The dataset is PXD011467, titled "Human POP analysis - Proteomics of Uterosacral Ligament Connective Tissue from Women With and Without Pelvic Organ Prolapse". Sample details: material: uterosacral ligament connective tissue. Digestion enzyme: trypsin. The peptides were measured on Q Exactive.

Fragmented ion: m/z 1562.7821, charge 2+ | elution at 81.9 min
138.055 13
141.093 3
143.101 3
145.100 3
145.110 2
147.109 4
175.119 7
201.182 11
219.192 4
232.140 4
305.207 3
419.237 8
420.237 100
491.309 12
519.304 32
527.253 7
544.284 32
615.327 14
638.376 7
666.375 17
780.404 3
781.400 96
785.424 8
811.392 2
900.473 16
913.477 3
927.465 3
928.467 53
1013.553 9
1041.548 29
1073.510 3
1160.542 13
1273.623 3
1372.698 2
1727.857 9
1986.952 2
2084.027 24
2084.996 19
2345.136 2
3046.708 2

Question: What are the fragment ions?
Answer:
* 175.119 = y1
* 232.140 = y2
* 420.237 = b1
* 491.309 = a2
* 519.304 = b2
* 527.253 = y5-NH3
* 544.284 = y5
* 615.327 = y6
* 638.376 = a3
* 666.375 = b3
* 781.400 = b4
* 785.424 = y8
* 900.473 = a5
* 913.477 = y9
* 928.467 = b5
* 1013.553 = a6
* 1041.548 = b6
* 1073.510 = y10
* 1160.542 = y11
* 1273.623 = y12
* 1372.698 = y13
* 1727.857 = y16
* 1986.952 = y19
* 2084.027 = y20

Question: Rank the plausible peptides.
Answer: [+304.2054]-DVFDFIPGSDQLNVISC[+57.0215]QGLAPSQGR (0.99)

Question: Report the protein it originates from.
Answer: Collagen alpha-1(VI) chain (COL6A1, P12109), residues 758 to 783.

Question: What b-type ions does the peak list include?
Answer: b1, b2, b3, b4, b5 and b6.

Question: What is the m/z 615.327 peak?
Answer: Peak m/z 615.327 -> y6: the last 6 residues (APSQGR), charge 1+.

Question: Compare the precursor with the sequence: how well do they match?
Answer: Calculated m/z 1562.7874 implies an error of -3.4 ppm.